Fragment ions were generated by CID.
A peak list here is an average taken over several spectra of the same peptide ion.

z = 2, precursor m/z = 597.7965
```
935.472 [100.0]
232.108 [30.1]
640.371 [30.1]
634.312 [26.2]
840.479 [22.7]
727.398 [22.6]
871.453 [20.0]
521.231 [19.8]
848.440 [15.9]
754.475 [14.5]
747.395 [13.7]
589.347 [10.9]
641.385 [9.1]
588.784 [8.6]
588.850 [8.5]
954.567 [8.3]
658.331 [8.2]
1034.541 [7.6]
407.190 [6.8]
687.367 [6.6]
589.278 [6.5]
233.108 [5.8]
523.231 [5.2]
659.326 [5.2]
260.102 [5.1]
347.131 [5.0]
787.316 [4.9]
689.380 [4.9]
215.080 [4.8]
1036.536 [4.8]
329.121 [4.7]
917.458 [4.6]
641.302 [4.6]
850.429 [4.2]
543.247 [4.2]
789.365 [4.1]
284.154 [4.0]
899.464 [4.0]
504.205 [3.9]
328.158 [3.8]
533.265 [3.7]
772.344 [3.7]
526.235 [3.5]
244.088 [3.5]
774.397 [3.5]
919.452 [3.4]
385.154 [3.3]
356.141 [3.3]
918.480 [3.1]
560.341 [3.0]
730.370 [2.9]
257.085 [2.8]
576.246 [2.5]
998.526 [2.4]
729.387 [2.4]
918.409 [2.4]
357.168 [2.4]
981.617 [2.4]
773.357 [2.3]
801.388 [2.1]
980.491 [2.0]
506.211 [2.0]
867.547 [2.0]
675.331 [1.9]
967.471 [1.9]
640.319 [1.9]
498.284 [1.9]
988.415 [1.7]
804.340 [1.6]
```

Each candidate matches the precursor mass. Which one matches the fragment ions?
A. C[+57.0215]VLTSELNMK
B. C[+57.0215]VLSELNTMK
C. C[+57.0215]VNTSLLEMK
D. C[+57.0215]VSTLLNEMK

D, that is, C[+57.0215]VSTLLNEMK. b and y ions matched in the spectrum: 5 for A, 5 for B, 6 for C and 9 for D.

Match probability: 99%
Peak annotations: 232.108 [a2], 233.108 [a2 isotope], 244.088 [NE internal], 260.102 [b2], 329.121 [b3-H2O], 347.131 [b3], 357.168 [LNE internal], 407.190 [y3], 504.205 [y4-NH3], 521.231 [y4], 543.247 [b5-H2O], 588.784 [parent-H2O++], 589.278 [parent-NH3++], 634.312 [y5], 729.387 [y6-H2O], 730.370 [y6-NH3], 747.395 [y6], 848.440 [y7], 935.472 [y8], 1034.541 [y9]